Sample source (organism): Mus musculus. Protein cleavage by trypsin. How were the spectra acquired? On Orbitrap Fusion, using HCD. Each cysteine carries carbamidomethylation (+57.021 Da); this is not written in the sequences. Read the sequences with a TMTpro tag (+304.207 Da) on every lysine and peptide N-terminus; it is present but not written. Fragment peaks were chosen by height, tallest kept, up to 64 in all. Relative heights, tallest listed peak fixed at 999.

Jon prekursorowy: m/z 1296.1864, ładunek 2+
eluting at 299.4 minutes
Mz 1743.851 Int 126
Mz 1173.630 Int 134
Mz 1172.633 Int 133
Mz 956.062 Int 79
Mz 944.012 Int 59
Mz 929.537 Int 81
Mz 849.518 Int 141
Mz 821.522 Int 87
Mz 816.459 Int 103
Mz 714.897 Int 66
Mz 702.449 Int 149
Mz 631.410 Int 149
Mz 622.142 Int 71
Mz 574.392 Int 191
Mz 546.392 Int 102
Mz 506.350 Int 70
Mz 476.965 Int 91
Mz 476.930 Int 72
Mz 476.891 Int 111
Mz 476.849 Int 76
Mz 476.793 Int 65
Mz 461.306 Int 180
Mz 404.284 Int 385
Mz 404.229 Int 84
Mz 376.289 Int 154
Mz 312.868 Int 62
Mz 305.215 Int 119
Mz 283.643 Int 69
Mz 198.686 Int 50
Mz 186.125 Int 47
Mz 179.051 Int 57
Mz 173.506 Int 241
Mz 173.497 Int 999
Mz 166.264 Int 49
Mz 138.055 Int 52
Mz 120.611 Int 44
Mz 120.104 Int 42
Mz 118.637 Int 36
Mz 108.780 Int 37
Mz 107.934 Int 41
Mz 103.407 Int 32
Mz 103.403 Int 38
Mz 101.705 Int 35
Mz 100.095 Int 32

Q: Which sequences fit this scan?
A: VGIGAFPTEQDNEIGELLQTR
Reliability: 99%
Other possibilities: n/a

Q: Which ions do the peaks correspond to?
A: 404.284: b1, 574.392: b3, 461.306: b2, 376.289: a1, 631.410: b4, 702.449: b5, 849.518: b6, 1173.630: y10 M+1, 1172.633: y10, 305.215: tag ion, 816.459: y7, 546.392: a3, 821.522: a6, 404.229: y3, 929.537: y8